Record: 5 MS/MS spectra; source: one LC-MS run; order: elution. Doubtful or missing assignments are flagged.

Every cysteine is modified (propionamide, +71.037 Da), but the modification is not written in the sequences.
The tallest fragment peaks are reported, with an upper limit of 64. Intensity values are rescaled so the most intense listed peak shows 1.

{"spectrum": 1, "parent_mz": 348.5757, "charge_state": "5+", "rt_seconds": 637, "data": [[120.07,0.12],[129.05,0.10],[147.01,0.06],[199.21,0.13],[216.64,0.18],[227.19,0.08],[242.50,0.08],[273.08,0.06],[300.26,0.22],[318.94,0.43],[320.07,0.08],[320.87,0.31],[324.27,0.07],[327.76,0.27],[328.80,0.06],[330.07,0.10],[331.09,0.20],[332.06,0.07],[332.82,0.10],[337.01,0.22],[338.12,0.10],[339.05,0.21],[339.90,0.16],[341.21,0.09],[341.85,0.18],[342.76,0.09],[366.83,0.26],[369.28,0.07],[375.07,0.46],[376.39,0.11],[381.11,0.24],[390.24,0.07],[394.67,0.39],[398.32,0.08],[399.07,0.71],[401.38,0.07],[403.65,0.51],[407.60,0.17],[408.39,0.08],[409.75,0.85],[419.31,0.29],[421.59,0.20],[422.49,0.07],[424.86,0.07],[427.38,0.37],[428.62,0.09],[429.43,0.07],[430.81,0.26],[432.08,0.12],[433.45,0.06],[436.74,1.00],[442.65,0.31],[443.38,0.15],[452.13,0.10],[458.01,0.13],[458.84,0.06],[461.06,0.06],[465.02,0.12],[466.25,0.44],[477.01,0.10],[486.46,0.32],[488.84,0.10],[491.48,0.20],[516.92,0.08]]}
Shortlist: {"FKAHDEKNEAHIGDK": "85%"}
Mods: none; Explained intensity: 24%; Bonds covered: 6 of 14; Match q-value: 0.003; Residues whose order the peaks leave open: F1-D5, E6-K7, N8-E9, A10-H11, G13-D14
Fragment assignments:
120.07,Imm-F
147.01,y1
300.26,b5^2+
318.94,y3
320.87,y6^2+
432.08,y4
436.74,b11^3+
442.65,y8^2+
466.25,b4-H2O

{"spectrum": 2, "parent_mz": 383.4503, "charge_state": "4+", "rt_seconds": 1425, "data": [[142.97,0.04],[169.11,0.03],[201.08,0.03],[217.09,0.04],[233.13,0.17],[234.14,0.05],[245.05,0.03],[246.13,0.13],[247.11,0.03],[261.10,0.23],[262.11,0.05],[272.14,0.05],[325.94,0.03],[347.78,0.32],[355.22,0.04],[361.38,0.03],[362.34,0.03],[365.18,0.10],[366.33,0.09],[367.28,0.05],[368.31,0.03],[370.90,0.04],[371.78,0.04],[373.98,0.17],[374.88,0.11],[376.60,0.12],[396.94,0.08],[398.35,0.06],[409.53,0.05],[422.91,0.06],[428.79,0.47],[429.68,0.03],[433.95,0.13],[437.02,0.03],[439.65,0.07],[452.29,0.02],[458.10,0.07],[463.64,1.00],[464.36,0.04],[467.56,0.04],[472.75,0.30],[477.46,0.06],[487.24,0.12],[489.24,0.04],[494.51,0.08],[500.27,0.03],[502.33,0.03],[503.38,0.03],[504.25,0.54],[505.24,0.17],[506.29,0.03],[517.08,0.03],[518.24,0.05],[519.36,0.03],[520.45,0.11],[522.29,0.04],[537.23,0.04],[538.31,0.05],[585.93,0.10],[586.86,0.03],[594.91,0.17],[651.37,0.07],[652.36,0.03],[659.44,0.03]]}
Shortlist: unidentified

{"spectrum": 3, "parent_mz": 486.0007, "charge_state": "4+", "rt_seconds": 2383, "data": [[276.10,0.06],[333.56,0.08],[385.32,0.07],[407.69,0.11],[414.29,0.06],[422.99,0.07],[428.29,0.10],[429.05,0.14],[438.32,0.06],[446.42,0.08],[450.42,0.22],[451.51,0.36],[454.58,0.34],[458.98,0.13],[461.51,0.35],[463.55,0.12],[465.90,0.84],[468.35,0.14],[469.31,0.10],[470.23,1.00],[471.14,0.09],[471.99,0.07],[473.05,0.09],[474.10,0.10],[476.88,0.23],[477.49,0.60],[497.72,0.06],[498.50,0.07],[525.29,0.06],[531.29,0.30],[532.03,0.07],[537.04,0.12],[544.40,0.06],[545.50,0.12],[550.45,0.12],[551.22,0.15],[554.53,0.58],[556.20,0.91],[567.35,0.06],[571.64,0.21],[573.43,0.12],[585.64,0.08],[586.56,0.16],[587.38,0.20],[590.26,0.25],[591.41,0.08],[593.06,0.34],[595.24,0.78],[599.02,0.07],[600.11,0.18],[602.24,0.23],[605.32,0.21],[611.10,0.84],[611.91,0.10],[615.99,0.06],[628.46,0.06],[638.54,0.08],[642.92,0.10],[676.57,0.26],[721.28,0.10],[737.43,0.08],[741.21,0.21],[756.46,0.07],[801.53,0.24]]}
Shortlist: {"M(ox)QGQEMILKAEVEKYK": "90%"}
Mods: oxidation on M1; Explained intensity: 29%; Bonds covered: 9 of 15; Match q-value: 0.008; Residues whose order the peaks leave open: M1-Q2, G3-Q4, K9-E11, K14-K16
Fragment assignments:
276.10,b2
438.32,y3
451.51,y11^3+
497.72,y8^2+
554.53,y9^2+
556.20,y14^3+
567.35,y4
590.26,b5
591.41,b5 isotope
611.10,y10^2+
638.54,b11^2+
676.57,y11^2+
721.28,b6
741.21,y12^2+

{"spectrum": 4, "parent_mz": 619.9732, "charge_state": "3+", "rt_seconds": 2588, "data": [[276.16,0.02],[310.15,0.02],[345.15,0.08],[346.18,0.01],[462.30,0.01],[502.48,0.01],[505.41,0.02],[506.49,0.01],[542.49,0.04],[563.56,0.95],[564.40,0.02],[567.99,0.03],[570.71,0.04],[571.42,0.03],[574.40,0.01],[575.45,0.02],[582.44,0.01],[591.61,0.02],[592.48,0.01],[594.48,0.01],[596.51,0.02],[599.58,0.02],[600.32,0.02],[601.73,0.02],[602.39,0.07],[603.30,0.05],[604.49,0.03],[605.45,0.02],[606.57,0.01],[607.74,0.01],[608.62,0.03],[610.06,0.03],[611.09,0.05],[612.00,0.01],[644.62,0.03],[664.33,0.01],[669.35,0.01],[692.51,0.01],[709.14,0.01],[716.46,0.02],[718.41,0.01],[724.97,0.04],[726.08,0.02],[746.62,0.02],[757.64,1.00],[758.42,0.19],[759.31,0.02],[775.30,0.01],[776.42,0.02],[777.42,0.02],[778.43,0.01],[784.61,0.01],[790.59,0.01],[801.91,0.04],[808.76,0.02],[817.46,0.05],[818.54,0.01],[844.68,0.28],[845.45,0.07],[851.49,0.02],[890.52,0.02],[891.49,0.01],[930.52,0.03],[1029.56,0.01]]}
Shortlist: no confident match

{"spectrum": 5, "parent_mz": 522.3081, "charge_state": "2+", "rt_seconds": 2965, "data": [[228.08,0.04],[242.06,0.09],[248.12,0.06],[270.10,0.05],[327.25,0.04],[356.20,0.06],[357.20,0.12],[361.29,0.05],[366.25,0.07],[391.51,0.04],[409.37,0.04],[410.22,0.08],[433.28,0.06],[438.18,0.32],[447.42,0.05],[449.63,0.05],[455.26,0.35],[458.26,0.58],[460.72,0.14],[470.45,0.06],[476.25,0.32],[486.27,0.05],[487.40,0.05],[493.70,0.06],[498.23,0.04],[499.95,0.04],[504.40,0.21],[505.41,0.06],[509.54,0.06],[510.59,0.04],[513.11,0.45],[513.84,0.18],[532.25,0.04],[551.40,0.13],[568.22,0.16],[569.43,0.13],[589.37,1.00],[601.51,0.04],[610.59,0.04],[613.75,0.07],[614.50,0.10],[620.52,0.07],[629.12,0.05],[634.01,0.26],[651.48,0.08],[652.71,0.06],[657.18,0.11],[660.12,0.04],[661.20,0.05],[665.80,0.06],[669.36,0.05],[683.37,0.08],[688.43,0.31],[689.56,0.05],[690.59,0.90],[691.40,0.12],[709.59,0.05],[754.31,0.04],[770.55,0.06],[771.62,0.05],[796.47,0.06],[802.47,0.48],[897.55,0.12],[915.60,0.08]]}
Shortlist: {"QVNLLEISK": "40%"}
Fragment assignments:
228.08,b2
455.26,b4
458.26,y8^2+
476.25,y4
513.11,prec-H2O^2+
551.40,b5-NH3
568.22,b5
589.37,y5
669.36,a6
897.55,b8
915.60,y8

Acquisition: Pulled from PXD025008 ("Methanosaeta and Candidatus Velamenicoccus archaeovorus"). Conditions of this sample: run type: fraction series; organism: Methanosaeta and Candidatus Velamenicoccus archaeovorus (enrichment culture); material: cells; medium: methanogenic medium with limonene as carbon source; fraction: gel slice 10. Proteins were digested with trypsin. Fragment spectra were generated by CID and measured on LTQ Orbitrap Velos. MS2 resolution: low (0.5 m/z tolerance).